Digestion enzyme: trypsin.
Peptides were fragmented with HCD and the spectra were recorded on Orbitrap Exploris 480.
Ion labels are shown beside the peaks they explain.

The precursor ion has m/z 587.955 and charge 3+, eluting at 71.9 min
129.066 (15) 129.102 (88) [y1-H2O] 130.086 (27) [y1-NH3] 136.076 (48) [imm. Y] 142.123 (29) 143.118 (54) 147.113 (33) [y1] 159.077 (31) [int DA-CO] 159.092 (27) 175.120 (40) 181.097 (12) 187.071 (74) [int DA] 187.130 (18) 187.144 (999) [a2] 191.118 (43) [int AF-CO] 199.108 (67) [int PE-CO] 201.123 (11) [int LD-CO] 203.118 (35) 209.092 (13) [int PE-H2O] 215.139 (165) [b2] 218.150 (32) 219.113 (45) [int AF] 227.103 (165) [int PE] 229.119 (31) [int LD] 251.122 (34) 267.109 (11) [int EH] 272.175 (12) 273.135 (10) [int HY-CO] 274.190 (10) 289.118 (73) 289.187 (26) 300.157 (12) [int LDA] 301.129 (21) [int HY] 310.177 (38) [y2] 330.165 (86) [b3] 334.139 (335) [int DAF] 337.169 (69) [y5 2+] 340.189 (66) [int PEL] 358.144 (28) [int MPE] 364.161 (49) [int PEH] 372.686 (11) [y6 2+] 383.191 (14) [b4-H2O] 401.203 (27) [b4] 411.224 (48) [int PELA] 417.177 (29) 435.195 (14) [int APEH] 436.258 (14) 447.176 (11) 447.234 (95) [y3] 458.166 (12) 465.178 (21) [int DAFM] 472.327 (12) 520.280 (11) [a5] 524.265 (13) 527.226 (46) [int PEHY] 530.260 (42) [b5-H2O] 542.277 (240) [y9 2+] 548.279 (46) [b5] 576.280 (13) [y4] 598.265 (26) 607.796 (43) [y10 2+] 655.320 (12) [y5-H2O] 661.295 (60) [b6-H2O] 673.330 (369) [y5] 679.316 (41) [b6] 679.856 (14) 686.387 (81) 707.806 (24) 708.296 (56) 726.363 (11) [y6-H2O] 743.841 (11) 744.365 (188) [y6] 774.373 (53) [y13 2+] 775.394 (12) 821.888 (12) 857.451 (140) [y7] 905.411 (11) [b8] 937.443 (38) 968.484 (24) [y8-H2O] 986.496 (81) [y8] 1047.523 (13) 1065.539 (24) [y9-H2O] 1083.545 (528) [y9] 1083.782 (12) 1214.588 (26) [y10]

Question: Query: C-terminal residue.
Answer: Lysine, symbol K.

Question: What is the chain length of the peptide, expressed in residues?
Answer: 15 residues long.

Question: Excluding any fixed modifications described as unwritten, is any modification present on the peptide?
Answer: No, there is none to report.

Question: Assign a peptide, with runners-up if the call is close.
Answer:
1. TLDAFMPELAPEHYK, probability 0.99

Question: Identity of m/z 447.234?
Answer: The peak at m/z 447.234 comes from y3, that is, the last 3 residues (HYK), charge 1+.

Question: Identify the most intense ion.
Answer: mz=187.144; ion=a2; description=the first 2 residues (TL), charge 1+, minus CO